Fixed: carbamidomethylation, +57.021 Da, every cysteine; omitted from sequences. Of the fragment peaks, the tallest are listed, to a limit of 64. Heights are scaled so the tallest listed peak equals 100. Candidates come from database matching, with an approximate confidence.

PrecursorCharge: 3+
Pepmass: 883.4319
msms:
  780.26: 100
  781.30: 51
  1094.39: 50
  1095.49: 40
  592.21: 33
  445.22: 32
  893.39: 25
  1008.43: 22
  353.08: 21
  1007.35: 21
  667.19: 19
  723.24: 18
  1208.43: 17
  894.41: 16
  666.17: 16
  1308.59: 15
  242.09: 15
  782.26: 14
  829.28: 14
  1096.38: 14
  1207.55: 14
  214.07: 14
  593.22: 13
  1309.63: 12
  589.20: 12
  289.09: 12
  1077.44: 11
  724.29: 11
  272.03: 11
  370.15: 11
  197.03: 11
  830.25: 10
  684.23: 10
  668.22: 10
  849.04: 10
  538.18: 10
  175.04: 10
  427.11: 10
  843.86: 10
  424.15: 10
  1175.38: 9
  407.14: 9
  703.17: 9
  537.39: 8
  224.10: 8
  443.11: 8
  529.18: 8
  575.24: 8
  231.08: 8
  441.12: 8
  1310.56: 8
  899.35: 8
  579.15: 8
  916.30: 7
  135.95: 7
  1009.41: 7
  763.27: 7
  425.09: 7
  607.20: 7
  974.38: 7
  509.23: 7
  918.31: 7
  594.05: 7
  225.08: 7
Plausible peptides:
  QLQANEYSTGTFTISNLGMFGVNR [99%]
Modified residues: none | Molecular formula: C115H178N32O38S | Precursor error: +1.4 ppm | Explained intensity: 74% | Source protein: Dihydrolipoamide acetyltransferase component of pyruvate dehydrogenase complex (Tery_1831, Q114I7) | Protein positions: 336-359 | Residues the ladder does not order: Q1-L2, N5-E6, Y7-F12, S15-N16, G21-V22
Peak annotations: y1 175.04; y2 289.09; y4 445.22; y5 592.21; y6 723.24; y7 780.26; y8 893.39; y10 1094.39; y11 1207.55; y12 1308.59; b2 242.09; b3 370.15; b4 441.12; b6 684.23; y2-NH3 272.03; y4-H2O 427.11; y5-NH3 575.24; y7-NH3 763.27; y10-NH3 1077.44; y16-H2O(2+) 849.04; b2-H2O 224.10; b3-NH3 353.08; b5-NH3 538.18; b6-H2O 666.17; b6-NH3 667.19; b7-H2O 829.28; b8-H2O 916.30; b11-H2O 1175.38; a2 214.07; b4-NH3 or b7(2+) 424.15; y9 or a9 1007.35; immonium Y 135.95; y5 13C 593.22; b6-NH3 13C 668.22; y7 13C 781.30; y8 13C 894.41; y10 13C 1095.49; y12 13C 1309.63

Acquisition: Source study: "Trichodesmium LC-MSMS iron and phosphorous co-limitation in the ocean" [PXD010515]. Organism of origin: Trichodesmium erythraeum IMS101. Sample details: strain: IMS101. Enzyme: trypsin. Measured on Orbitrap Fusion. Low-resolution MS/MS; allow 0.5 m/z on fragment masses.